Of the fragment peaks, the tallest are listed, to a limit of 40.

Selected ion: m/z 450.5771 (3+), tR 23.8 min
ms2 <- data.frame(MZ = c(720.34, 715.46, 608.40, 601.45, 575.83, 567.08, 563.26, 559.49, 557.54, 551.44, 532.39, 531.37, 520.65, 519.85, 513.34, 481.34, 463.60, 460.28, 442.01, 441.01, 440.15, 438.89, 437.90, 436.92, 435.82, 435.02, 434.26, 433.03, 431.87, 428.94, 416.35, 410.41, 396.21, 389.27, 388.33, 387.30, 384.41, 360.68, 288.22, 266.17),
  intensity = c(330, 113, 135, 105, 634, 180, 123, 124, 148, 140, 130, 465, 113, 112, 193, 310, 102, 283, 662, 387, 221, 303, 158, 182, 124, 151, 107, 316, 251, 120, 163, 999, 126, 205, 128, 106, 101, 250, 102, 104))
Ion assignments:
- y2, 288.22
- y3, 389.27
- y4, 460.28
- y5, 531.37
- b2, 266.17
- b6, 720.34
- b6++, 360.68
- b7++, 410.41
- b9++, 481.34
- y5-H2O, 513.34
- y5 M+1, 532.39
Possible peptides: {"HQLPEDVAATLR": "99%"}
Modifications: none
Share of listed intensity explained: 37%
Bonds covered: 6 of 11
Protein match: Uncharacterized protein (Tb10.70.5900, Q38C50)
Position in protein: 501-512
Neutral mass: 1348.709 Da

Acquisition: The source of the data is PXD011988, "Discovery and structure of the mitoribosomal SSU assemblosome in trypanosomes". The sample was sourced from Trypanosoma brucei brucei TREU927. The protein sample was treated with trypsin for digestion. Source instrument: LTQ Orbitrap Elite. Fragment m/z values are accurate only to about 0.5.